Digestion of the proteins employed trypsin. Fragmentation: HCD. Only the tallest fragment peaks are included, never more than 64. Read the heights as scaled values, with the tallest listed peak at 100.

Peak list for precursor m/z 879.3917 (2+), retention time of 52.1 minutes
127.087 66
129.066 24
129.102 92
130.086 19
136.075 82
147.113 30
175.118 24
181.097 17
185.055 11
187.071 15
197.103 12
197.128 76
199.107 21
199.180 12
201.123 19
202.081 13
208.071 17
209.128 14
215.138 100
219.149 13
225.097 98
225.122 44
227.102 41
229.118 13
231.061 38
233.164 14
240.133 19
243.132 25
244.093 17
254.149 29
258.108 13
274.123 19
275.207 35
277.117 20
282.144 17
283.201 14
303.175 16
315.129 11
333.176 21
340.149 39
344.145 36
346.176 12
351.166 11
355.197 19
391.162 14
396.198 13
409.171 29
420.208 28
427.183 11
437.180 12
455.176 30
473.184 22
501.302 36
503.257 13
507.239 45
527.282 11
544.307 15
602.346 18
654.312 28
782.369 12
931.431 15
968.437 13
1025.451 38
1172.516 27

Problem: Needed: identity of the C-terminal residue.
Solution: Lysine (K)

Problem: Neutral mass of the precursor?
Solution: 1756.769 Da, which is the difference m/z − 1.00728 multiplied by 2.

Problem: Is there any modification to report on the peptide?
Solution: Modifications to report: none.

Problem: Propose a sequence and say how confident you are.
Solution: EIDDLFGGEQFSSGEK - very likely

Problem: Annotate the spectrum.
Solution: 147.113 -> y1; 333.176 -> y3; 420.208 -> y4; 507.239 -> y5; 654.312 -> y6; 782.369 -> y7; 968.437 -> y9; 1025.451 -> y10; 1172.516 -> y11; 243.132 -> b2; 473.184 -> b4; 129.102 -> y1-H2O; 130.086 -> y1-NH3; 225.122 -> b2-H2O; 340.149 -> b3-H2O; 455.176 -> b4-H2O; 215.138 -> a2; 244.093 -> internal GGE; 315.129 -> internal GEQ; 344.145 -> internal IDD; 391.162 -> internal FGGE

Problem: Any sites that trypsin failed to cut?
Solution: Zero.

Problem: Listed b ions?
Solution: b2 and b4.